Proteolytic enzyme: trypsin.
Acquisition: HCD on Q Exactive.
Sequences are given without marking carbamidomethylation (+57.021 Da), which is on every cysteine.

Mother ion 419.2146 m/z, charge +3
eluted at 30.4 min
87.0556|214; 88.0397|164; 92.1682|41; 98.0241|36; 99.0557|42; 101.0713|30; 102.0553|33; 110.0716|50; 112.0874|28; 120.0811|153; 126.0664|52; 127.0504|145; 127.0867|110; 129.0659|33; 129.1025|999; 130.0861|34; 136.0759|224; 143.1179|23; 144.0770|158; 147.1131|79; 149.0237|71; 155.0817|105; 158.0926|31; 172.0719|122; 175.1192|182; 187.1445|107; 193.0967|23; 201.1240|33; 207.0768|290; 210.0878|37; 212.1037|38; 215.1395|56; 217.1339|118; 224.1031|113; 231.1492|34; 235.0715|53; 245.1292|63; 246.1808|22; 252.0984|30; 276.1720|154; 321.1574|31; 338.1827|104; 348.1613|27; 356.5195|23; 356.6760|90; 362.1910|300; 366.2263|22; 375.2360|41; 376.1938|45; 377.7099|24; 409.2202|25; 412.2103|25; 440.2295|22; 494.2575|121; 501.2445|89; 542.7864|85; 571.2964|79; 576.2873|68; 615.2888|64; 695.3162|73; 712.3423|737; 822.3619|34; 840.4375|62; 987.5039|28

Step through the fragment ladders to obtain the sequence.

For the precursor at m/z 419.2146 in charge state 3+, the neutral mass is 1254.622 Da.

Here is the y series, read from the C-terminus and starting from water plus a proton (19.018):
y1 175.1192: +156.1014 = R
y2 338.1827: +163.0635 = Y
y3 501.2445: +163.0618 = Y
y4 615.2888: +114.0443 = N
y5 712.3423: +97.0535 = P
y6 840.4375: +128.0952 = K
y7 987.5039: +147.0664 = F
Taking the last y ion from MH+ leaves 268.13 = a gap that this step does not resolve

These steps get as far as {268.13}FKPNYYR, leaving the gaps open.

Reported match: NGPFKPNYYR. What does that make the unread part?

NGP weighs 268.117, for the gap of 268.13.
Whole peptide: calculated 1254.615 Da, measured 1254.622.

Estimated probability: 0.99
Peak annotations: 175.1192 (y1), 338.1827 (y2), 501.2445 (y3), 615.2888 (y4), 712.3423 (y5), 356.6760 (y5++), 840.4375 (y6), 987.5039 (y7), 494.2575 (y7++), 542.7864 (y8++), 362.1910 (y8+++), 571.2964 (y9++), 172.0719 (b2), 158.0926 (y1-NH3), 321.1574 (y2-NH3), 695.3162 (y5-NH3), 348.1613 (y5-NH3++), 412.2103 (y6-NH3++), 252.0984 (b3-NH3), 87.0556 (a1), 144.0770 (a2), 127.0867 (internal GP-CO), 155.0817 (internal GP), 212.1037 (internal PN), 217.1339 (internal PF-CO), 245.1292 (internal PF), 276.1720 (internal FK), 112.0874 (immonium R-NH3), 120.0811 (immonium F), 136.0759 (immonium Y)